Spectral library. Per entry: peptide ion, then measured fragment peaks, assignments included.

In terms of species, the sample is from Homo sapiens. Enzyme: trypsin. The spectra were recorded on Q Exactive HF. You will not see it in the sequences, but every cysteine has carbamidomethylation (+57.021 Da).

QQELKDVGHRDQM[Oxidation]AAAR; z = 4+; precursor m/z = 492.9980
BEGIN PEAKS
	m/z 101.071 rel 14 label a1
	m/z 110.071 rel 17 label H immonium
	m/z 129.067 rel 27
	m/z 129.102 rel 100
	m/z 130.086 rel 15
	m/z 136.076 rel 42
	m/z 147.113 rel 20
	m/z 159.113 rel 18
	m/z 175.119 rel 36 label y1
	m/z 181.133 rel 37
	m/z 187.108 rel 15
	m/z 209.128 rel 19
	m/z 212.103 rel 18
	m/z 239.114 rel 9 label b2-H2O
	m/z 240.096 rel 26 label b2-NH3
	m/z 317.192 rel 18 label y3
	m/z 357.841 rel 15 label y9+++
	m/z 368.156 rel 17 label b3-H2O
	m/z 369.140 rel 16 label b3-NH3
	m/z 388.229 rel 20 label y4
	m/z 388.540 rel 17
	m/z 435.730 rel 14
	m/z 436.223 rel 9 label b11+++
	m/z 472.746 rel 15
	m/z 472.998 rel 15
	m/z 481.241 rel 16 label b4-H2O
	m/z 484.798 rel 46
	m/z 504.258 rel 18 label y9-CH4SO++
	m/z 532.771 rel 62 label y10-CH4SO++
	m/z 536.258 rel 16 label y9++
	m/z 564.771 rel 39 label y10++
	m/z 573.307 rel 16
	m/z 582.303 rel 36 label y11-CH4SO++
	m/z 614.304 rel 17 label y11++
	m/z 639.819 rel 46 label y12-CH4SO++
	m/z 671.813 rel 15 label y12++
	m/z 725.346 rel 20 label b6-NH3
	m/z 760.460 rel 39
	m/z 798.311 rel 9
	m/z 823.435 rel 24 label b7-H2O
END PEAKS
Confidence: 99%

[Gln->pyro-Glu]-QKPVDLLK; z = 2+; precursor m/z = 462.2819
BEGIN PEAKS
	m/z 110.072 rel 4
	m/z 120.081 rel 23
	m/z 129.102 rel 100 label y1-H2O
	m/z 130.087 rel 15 label y1-NH3
	m/z 136.076 rel 3
	m/z 139.085 rel 2
	m/z 147.113 rel 16 label y1
	m/z 159.113 rel 8
	m/z 166.062 rel 2
	m/z 169.134 rel 8
	m/z 171.149 rel 4
	m/z 175.119 rel 7
	m/z 197.129 rel 3
	m/z 208.570 rel 3
	m/z 222.124 rel 13 label b2-H2O
	m/z 229.119 rel 2
	m/z 233.165 rel 2
	m/z 240.135 rel 29 label b2
	m/z 260.197 rel 7 label y2
	m/z 306.028 rel 3
	m/z 312.155 rel 26 label internal PVD
	m/z 342.209 rel 2
	m/z 342.719 rel 11 label y6++
	m/z 359.029 rel 11
	m/z 373.281 rel 7 label y3
	m/z 379.204 rel 2
	m/z 397.244 rel 9
	m/z 425.238 rel 26 label internal PVDL
	m/z 488.307 rel 11 label y4
	m/z 510.334 rel 3
	m/z 538.326 rel 6 label internal PVDLL
	m/z 551.285 rel 3 label b5
	m/z 587.377 rel 4 label y5
	m/z 589.350 rel 3
	m/z 664.367 rel 3 label b6
	m/z 672.386 rel 2
	m/z 684.427 rel 39 label y6
	m/z 684.635 rel 2
	m/z 726.361 rel 3
	m/z 792.474 rel 2
END PEAKS
Confidence: 99%